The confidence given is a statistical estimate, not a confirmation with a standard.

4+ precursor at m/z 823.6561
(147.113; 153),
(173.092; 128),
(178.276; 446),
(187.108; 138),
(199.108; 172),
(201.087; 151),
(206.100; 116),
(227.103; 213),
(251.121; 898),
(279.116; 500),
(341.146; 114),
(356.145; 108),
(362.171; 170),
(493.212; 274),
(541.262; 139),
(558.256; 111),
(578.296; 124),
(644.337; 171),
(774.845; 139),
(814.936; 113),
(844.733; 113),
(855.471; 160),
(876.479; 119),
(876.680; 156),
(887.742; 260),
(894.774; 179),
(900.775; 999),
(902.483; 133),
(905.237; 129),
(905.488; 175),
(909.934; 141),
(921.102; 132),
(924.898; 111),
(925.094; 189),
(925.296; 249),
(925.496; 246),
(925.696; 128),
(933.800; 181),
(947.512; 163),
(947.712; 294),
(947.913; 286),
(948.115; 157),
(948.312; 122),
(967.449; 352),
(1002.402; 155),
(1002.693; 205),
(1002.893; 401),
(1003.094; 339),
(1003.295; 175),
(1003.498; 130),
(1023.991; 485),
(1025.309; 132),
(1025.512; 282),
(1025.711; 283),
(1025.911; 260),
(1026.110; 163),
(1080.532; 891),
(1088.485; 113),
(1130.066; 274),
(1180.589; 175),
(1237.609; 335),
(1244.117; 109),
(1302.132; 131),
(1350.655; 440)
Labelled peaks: 147.113: y1, 173.092: TA internal, 199.108: PE-CO internal, 227.103: PE internal, 251.121: a2, 279.116: b2, 341.146: PEN internal, 362.171: FVD internal, 493.212: b4, 541.262: PENTV internal, 578.296: y5, 900.775: y23+++, 909.934: y15++, 933.800: y24+++, 967.449: y16++, 1023.991: y17++, 1080.532: y18++, 1130.066: y19++, 1180.589: y20++, 1237.609: y21++, 1302.132: y22++, 1350.655: y23++
Peptide call: MFVDVPENTVILDEMTLRHMVQDC(cam)TAVK (probable, 90%)
Calculated mass: 3290.5808 Da
Precursor error: +4.4 ppm
Backbone bonds with an ion: 13 of 27
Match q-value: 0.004
Protein: Serine-rich coiled-coil domain-containing protein 2 (CCSER2, Q9H7U1)
Organism: Homo sapiens
Order not shown by the fragments: M1-F2, V3-D4, E14-D23, C24-V27

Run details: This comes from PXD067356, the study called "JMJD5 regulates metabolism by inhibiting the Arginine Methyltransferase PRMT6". Organisms in this study: Homo sapiens and Mus musculus. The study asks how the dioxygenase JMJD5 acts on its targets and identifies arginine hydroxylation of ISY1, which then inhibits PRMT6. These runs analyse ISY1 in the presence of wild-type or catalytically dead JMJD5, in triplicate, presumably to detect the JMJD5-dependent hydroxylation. PAC digest on HILIC beads (KingFisher) with trypsin; nanoLC on 25 cm Aurora C18 column, 70 min gradient; Orbitrap Fusion Lumos, DIA mode (45 windows). The protein sample was treated with trypsin for digestion. The measurements used Orbitrap Fusion Lumos as the mass spectrometer and HCD for fragmentation.